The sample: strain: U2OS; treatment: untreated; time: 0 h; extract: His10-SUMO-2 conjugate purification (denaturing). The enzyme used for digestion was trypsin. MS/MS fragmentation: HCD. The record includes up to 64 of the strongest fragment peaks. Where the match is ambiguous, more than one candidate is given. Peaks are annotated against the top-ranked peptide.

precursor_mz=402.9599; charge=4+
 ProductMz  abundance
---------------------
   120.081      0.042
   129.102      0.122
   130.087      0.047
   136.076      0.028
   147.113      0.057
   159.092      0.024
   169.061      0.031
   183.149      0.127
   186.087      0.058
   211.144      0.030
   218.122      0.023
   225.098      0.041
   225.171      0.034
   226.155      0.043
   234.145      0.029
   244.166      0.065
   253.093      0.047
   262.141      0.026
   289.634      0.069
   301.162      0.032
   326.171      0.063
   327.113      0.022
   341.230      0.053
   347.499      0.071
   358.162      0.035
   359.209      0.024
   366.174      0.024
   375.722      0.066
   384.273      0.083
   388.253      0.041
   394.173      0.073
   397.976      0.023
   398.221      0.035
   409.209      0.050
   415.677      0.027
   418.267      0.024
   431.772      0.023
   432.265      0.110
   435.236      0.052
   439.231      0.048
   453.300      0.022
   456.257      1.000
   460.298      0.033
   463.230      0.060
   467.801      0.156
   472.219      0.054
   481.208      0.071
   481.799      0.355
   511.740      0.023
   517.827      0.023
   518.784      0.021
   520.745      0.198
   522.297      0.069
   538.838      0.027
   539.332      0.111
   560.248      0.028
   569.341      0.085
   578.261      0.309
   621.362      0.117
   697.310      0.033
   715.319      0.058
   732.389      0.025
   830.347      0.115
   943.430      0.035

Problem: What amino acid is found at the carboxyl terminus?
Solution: It is lysine (K).

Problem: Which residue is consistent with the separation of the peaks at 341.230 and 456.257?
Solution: Peak-to-peak difference 115.027; matches aspartate (D), residue mass 115.027.

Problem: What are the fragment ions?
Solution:
  147.11 y1
  234.15 y2
  394.17 y3
  481.21 y4
  578.26 y5
  289.63 y5++
  715.32 y6
  358.16 y6++
  830.35 y7
  415.68 y7++
  943.43 y8
  472.22 y8++
  520.75 y9++
  347.50 y9+++
  341.23 b3
  456.26 b4
  569.34 b5
  129.10 y1-H2O
  130.09 y1-NH3
  560.25 y5-H2O
  697.31 y6-H2O
  511.74 y9-H2O++
  439.23 b4-NH3
  183.15 internal IP-CO
  211.14 internal IP
  225.10 internal DH-CO
  253.09 internal DH
  326.17 internal DIP
  463.23 internal PIDH

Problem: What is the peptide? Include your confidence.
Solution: RIADIPIDHPSC(cam)SK (0.99)